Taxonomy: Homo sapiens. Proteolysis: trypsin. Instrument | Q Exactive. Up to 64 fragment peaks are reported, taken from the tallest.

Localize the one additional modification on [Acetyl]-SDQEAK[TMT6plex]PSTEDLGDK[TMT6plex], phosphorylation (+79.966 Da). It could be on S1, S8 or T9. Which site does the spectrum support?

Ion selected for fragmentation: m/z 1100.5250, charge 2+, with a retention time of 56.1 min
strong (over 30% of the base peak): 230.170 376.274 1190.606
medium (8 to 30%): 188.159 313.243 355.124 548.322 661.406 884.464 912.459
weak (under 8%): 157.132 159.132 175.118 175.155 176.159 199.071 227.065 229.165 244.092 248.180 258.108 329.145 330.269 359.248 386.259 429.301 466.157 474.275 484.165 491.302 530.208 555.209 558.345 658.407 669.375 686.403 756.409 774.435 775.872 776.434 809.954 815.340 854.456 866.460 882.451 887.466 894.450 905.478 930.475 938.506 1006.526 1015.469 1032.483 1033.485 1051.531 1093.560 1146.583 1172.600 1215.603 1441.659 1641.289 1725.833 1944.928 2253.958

Site: S1. Peptide: [Acetyl]-S[Phospho]DQEAK[TMT6plex]PSTEDLGDK[TMT6plex]. Agreement with y(11)++ at 809.954, y(13)++ at 938.506 and y(9)+ at 1190.606 is found for S1 but not for S8. y(11)++ at 809.954, y(7)+ at 1006.526 and y(9)+ at 1190.606 will fit S1 but will not fit T9.

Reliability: 99%
Ions assigned:
m/z 376.274: y(1)+
m/z 491.302: y(2)+
m/z 548.322: y(3)+
m/z 661.406: y(4)+
m/z 776.434: y(5)+
m/z 905.478: y(6)+
m/z 1006.526: y(7)+
m/z 1093.560: y(8)+
m/z 1190.606: y(9)+
m/z 774.435: y(10)++
m/z 809.954: y(11)++
m/z 938.506: y(13)++
m/z 359.248: y(1)-NH3+
m/z 474.275: y(2)-NH3+
m/z 887.466: y(6)-H2O+
m/z 1172.600: y(9)-H2O+
m/z 227.065: b(2)-H3PO4+
m/z 355.124: b(3)-H3PO4+
m/z 484.165: b(4)-H3PO4+
m/z 555.209: b(5)-H3PO4+
m/z 912.459: b(6)-H3PO4+
m/z 1441.659: b(11)-H3PO4+
m/z 1051.531: p-H3PO4++
m/z 244.092: internal-DQ
m/z 258.108: internal-QE
m/z 329.145: internal-QEA
m/z 429.301: internal-AK[TMT6plex]
m/z 530.208: internal-PSTED
m/z 558.345: internal-EAK[TMT6plex]
m/z 686.403: internal-QEAK[TMT6plex]
m/z 230.170: whole tag